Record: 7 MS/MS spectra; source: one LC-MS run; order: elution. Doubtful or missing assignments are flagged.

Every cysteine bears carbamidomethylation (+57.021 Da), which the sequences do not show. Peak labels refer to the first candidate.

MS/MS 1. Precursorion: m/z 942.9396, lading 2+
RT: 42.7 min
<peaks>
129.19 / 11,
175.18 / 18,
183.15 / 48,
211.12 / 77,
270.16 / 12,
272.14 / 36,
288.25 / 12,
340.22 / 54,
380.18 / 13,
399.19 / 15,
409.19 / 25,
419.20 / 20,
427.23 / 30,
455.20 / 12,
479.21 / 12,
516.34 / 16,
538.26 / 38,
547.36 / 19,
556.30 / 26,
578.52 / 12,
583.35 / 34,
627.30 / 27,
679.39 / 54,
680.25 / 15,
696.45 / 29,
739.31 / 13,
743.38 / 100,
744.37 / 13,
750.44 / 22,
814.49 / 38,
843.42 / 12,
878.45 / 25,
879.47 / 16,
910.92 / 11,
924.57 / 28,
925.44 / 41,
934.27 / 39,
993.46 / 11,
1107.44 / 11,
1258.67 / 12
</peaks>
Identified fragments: 175.18 (y1); 272.14 (y2); 419.20 (y3); 547.36 (y4); 743.38 (y6); 814.49 (y7); 1258.67 (y11); 211.12 (b2); 340.22 (b3); 427.23 (b4); 556.30 (b5); 627.30 (b6); 409.19 (b4-H2O); 538.26 (b5-H2O); 696.45 (b7-H2O); 183.15 (a2); 399.19 (a4); 925.44 (b9-H2O or y8-NH3); 934.27 (parent-H2O++); 744.37 (y6 isotope)
Proposed sequence: (+26.02)-LAESEASNDQAPVQM(+15.99)PR (prob. 90%)
PTMs: an acetaldehyde adduct on the N-terminus and oxidation on M15 | Matched intensity: 67% | Bonds covered: 11 of 16 | Precursor neutral mass: 1883.865 Da

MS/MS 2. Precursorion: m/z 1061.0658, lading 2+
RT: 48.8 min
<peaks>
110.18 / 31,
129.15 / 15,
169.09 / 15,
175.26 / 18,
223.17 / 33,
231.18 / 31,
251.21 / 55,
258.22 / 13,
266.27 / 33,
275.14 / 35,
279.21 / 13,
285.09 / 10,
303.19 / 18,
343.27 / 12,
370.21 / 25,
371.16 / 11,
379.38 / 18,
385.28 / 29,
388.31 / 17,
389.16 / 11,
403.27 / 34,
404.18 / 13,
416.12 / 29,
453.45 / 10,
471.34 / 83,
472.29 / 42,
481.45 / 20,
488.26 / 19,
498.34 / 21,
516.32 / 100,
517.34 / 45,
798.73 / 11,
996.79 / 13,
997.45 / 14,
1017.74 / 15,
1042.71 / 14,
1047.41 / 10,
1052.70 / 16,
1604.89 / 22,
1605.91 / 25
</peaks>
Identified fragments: 175.26 (y1); 343.27 (y3); 471.34 (y4); 1604.89 (y15); 996.79 (y18++); 266.27 (b2); 403.27 (b3); 516.32 (b4); 385.28 (b3-H2O); 498.34 (b4-H2O); 488.26 (a4); 110.18 (Imm-H); 404.18 (b3 isotope); 517.34 (b4 isotope); 1605.91 (y15 isotope)
Proposed sequence: KHHIPAIFSESTVSDKPAR via the M+1 peak (prob. 90%)
PTMs: none | Matched intensity: 50% | Bonds covered: 7 of 18 | Precursor neutral mass: 2120.117 Da (M+1 peak)

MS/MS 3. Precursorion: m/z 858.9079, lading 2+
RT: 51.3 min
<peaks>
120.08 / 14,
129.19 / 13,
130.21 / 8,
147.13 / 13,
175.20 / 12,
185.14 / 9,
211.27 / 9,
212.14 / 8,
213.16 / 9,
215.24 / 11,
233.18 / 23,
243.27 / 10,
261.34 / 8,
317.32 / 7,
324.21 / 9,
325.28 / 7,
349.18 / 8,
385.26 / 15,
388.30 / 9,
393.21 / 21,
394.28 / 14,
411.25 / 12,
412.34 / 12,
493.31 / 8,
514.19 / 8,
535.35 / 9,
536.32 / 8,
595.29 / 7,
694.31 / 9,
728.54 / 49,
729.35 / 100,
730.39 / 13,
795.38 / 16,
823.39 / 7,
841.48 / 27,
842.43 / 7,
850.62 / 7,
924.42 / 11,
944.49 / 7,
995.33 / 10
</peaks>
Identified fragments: 147.13 (y1); 317.32 (y3); 388.30 (y4); 729.35 (y7); 944.49 (y9); 728.54 (y14++); 261.34 (b2); 129.19 (y1-H2O); 233.18 (a2); 243.27 (b2-H2O or y2-NH3); 120.08 (Imm-F); 730.39 (y7 isotope)
Proposed sequence: IFPNGDESQPN(+0.98)EAGLK (prob. 80%)
Precursor neutral mass: 1715.801 Da

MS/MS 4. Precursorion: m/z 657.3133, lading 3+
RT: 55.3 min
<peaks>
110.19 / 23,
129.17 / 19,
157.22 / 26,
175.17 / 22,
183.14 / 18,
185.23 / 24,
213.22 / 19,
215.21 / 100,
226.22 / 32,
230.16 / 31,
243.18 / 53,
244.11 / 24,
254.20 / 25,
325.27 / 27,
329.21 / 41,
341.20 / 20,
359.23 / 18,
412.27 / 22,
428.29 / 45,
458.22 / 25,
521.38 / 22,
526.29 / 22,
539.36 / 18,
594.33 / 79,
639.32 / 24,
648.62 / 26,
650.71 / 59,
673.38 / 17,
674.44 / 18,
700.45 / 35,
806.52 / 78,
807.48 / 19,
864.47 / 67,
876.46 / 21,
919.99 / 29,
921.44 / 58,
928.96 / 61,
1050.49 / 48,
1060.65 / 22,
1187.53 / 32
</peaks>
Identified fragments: 175.17 (y1); 521.38 (y4); 806.52 (y7); 921.44 (y8); 1050.49 (y9); 1187.53 (y10); 594.33 (y10++); 650.71 (y11++); 700.45 (y12++); 864.47 (y15++); 928.96 (y16++); 243.18 (b2); 157.22 (y1-H2O); 919.99 (y16-H2O++); 341.20 (b3-NH3); 215.21 (a2); 110.19 (Imm-H); 807.48 (y7 isotope)
Proposed sequence: IEDNVVIHEN(+0.98)GVENMTR (prob. 95%)
PTMs: deamidation on N10 | Matched intensity: 61% | Bonds covered: 10 of 16 | Precursor neutral mass: 1968.918 Da

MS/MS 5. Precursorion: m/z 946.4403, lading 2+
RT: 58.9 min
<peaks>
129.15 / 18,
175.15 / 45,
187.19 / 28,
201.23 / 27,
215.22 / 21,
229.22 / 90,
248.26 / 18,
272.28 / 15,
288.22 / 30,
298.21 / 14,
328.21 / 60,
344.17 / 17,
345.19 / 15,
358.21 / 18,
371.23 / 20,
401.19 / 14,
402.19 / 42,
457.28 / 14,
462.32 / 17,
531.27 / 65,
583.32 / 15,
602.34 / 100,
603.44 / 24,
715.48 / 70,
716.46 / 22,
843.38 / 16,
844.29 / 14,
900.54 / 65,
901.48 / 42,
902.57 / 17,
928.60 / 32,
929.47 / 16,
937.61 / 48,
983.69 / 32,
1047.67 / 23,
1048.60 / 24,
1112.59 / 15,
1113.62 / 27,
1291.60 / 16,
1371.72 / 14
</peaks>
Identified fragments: 175.15 (y1); 288.22 (y2); 402.19 (y3); 531.27 (y4); 602.34 (y5); 715.48 (y6); 843.38 (y7); 900.54 (y8); 1047.67 (y9); 1291.60 (y11); 229.22 (b2); 328.21 (b3); 457.28 (b4); 583.32 (b6-H2O); 201.23 (a2); 937.61 (parent-H2O++); 603.44 (y5 isotope); 901.48 (y8 isotope)
Proposed sequence: IDVEGSN(+0.98)EM(+15.99)GQLAENLR (prob. 65%); or IDVEGSNEM(+15.99)GQ(+0.98)LAENLR (prob. 25%)
The peaks do not settle the modification site.
Precursor neutral mass: 1890.866 Da

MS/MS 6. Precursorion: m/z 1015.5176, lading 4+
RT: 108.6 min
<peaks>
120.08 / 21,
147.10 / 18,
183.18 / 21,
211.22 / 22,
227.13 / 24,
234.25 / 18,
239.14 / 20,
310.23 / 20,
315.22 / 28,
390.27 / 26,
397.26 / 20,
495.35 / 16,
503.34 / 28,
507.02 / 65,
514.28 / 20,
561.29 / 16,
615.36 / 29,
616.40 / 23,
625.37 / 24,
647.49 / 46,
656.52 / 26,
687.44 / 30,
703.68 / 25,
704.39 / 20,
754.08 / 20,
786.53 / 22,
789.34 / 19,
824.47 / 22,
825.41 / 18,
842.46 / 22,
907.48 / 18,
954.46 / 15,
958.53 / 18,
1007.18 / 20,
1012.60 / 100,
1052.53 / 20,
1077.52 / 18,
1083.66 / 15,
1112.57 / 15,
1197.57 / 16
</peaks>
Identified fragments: 147.10 (y1); 234.25 (y2); 390.27 (y4); 503.34 (y5); 616.40 (y6); 687.44 (y7); 786.53 (y8); 1012.60 (y10); 507.02 (y10++); 1083.66 (y11); 1197.57 (y12); 754.08 (y15++); 514.28 (b5); 789.34 (b7); 656.52 (b12++); 315.22 (y3-H2O); 239.14 (b2-H2O); 310.23 (b3-H2O); 120.08 (Imm-F)
Proposed sequence: (+42.01)-LTAGEM(+15.99)QGGCFTISSIGGLGTTHFAPIVNAPEVAILGVSK (prob. 35%)
Precursor neutral mass: 4058.041 Da

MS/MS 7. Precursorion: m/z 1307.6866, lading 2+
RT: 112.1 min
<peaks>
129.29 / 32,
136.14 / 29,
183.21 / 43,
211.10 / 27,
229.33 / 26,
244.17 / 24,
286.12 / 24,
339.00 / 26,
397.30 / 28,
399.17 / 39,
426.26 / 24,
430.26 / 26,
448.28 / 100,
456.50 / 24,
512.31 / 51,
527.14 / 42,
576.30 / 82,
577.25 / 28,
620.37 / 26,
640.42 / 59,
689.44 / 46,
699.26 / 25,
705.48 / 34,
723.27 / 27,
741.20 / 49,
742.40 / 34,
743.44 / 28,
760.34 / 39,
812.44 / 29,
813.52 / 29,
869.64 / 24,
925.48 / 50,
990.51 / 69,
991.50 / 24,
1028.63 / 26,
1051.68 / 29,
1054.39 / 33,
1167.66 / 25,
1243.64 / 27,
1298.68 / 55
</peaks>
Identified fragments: 448.28 (y4); 576.30 (y5); 689.44 (y6); 760.34 (y7); 990.51 (y9); 1051.68 (y20++); 211.10 (b2); 397.30 (b4); 512.31 (b5); 640.42 (b6); 741.20 (b7); 812.44 (b8); 925.48 (b9); 1054.39 (b10); 244.17 (y2-H2O); 430.26 (y4-H2O); 723.27 (b7-H2O); 183.21 (a2); 1298.68 (parent-H2O++); 577.25 (y5 isotope); 991.50 (y9 isotope)
Proposed sequence: LPADDKTAIESALNALETALKGEDK via the M+1 peak (prob. 99%)
PTMs: none | Matched intensity: 63% | Bonds covered: 13 of 24 | Precursor neutral mass: 2613.359 Da (M+1 peak)

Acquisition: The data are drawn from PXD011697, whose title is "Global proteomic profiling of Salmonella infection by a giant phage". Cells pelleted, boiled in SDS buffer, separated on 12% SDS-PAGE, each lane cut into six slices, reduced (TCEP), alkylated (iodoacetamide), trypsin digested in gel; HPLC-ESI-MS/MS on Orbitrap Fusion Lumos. Sample conditions: organism: Salmonella enterica serovar Typhimurium; material: cells; medium: M9CA medium with glucose. The protease here was trypsin. The measurements were made on Orbitrap Fusion Lumos. MS2 resolution: low (0.5 m/z tolerance).